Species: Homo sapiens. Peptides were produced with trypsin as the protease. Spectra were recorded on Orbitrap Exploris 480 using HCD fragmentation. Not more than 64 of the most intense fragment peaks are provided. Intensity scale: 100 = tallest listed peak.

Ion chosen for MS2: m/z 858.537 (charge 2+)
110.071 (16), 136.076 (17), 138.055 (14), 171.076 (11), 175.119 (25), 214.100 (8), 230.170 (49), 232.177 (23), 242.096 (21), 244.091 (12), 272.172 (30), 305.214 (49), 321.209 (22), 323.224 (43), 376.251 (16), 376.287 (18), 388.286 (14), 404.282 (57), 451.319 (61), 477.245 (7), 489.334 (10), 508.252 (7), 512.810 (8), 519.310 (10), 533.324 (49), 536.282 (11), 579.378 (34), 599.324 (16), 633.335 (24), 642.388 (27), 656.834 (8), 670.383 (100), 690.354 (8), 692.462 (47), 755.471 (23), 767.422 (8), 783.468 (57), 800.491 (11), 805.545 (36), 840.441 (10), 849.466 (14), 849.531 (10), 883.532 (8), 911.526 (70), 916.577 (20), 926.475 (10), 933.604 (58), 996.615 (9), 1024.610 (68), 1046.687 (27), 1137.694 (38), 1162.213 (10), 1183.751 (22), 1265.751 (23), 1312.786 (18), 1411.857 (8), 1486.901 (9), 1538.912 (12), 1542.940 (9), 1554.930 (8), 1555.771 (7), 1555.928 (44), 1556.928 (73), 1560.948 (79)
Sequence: (+304.21)-VQ(+0.98)HIQLLQK(+304.21) (very strong, 99%)
Chemical formula: C66[13C]14H136N16[15N]4O20 | Theoretical neutral mass: 1715.0591 Da | Share of listed intensity explained: 58% | Source protein: Fibrinogen alpha chain (FGA, P02671) | Location: 149-157 | Protein's organism: Homo sapiens | Residues whose order the peaks leave open: none
Annotation: {"110.071": "imm H", "305.214": "cleaved tag", "376.287": "a1", "404.282": "b1", "451.319": "y1", "508.252": "int(Q(+0.98)HIQ)", "512.810": "b6 2+", "533.324": "b2", "579.378": "y2", "642.388": "a3", "670.383": "b3", "692.462": "y3", "755.471": "a4", "783.468": "b4", "805.545": "y4", "849.531": "prec-H2O 2+", "883.532": "a5", "911.526": "b5", "916.577": "y5-NH3", "933.604": "y5", "996.615": "a6", "1024.610": "b6", "1046.687": "y6", "1137.694": "b7", "1183.751": "y7", "1265.751": "b8", "1312.786": "y8"}